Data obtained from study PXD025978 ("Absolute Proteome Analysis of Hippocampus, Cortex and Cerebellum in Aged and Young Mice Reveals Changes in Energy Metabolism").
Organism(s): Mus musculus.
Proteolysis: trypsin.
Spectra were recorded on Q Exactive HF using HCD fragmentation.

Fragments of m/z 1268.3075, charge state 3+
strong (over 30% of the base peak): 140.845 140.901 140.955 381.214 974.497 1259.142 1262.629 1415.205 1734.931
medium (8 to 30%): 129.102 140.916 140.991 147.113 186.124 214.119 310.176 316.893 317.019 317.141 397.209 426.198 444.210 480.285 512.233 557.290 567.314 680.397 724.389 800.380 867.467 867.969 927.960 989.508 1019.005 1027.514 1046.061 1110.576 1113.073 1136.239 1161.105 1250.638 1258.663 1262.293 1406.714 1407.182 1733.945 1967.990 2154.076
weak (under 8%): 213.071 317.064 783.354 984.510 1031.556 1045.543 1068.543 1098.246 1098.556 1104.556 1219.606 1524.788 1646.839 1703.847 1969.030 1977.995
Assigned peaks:
129.102  y1-18
147.113  y1
397.209  y3
512.233  y4
724.389  y6
974.497  b8
1027.514  y18-18^2+
1031.556  y9
1262.293  p-18^3+
1262.629  p-17^3+
1406.714  y24-17^2+
1415.205  b24^2+
1703.847  b29^2+
Candidate: LRELFEADPERFNNFSLNLNTNHGHILVDYSK 60%